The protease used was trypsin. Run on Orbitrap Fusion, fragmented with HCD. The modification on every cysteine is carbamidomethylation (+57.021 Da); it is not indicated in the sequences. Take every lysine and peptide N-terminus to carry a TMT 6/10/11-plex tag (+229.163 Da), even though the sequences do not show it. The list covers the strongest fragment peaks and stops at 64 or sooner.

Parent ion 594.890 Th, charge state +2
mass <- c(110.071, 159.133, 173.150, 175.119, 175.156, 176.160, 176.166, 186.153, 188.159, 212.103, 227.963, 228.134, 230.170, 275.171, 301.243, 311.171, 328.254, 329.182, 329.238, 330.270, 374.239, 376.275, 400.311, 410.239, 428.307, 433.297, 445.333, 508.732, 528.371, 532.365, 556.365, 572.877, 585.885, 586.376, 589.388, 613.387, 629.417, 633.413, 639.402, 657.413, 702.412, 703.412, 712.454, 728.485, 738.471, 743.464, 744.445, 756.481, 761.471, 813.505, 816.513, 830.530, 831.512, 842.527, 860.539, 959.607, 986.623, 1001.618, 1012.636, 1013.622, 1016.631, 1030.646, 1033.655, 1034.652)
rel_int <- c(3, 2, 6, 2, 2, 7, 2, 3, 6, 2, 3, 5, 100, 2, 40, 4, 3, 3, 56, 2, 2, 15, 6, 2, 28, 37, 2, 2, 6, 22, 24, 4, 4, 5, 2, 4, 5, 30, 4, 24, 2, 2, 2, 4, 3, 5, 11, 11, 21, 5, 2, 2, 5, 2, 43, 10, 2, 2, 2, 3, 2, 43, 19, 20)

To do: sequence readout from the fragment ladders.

The neutral mass is 1187.765 Da for the 2+ precursor at m/z 594.890.

Series: y; read from: C-terminus; start: water plus a proton (19.018):
y1 376.275: +357.257 = K(+229.16)
y2 433.297: +57.022 = G
y3 532.365: +99.068 = V
y4 633.413: +101.048 = T
y5 761.471: +128.058 = Q
y6 860.539: +99.068 = V
The gap from the last y ion to the whole peptide (MH+) is 328.23, which corresponds to V with the terminal +229.16

b-ion ladder, read starting at the N-terminus, from a single proton (1.007):
b1 329.238: +328.231 = V with the terminal +229.16
b2 428.307: +99.069 = V
b3 556.365: +128.058 = Q
b4 657.413: +101.048 = T
b5 756.481: +99.068 = V
b6 813.505: +57.024 = G
The gap from the last b ion to the whole peptide (MH+, less water) is 357.26, which corresponds to K(+229.16)

This spectrum was matched to VVQTVGK, which has a computed mass of 1187.764 Da.

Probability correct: 99%
Fragment matches:
int. VQ 228.134
cleaved tag 230.170
a1 301.243
int. VQT-H2O 311.171
int. VQT 329.182
b1 329.238
y1 376.275
a2 400.311
b2 428.307
y2 433.297
a3 528.371
y3 532.365
b3 556.365
precursor-H2O^2 585.885
precursor-NH3^2 586.376
a4 629.417
y4 633.413
b4-H2O 639.402
b4 657.413
a5 728.485
b5-H2O 738.471
y5-H2O 743.464
y5-NH3 744.445
b5 756.481
y5 761.471
b6 813.505
y6-H2O 842.527
y6 860.539